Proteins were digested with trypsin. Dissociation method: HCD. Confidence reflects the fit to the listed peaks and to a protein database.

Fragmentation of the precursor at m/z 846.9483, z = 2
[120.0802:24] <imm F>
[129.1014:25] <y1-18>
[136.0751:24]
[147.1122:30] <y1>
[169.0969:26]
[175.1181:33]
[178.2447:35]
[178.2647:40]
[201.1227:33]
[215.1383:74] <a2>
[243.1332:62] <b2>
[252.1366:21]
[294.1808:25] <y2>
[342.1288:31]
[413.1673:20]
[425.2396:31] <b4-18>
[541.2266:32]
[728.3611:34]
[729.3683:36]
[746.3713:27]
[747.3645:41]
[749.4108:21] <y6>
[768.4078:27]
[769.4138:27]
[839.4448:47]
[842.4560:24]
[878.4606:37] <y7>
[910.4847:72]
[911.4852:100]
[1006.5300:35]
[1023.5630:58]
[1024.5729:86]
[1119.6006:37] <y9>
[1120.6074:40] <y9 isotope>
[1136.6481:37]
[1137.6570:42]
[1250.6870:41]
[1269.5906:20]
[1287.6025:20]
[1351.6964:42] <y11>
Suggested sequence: EIVTMLQELNLDFK (99%)
Elemental formula: C76H125N17O24S
Precursor mass error: +1.0 ppm
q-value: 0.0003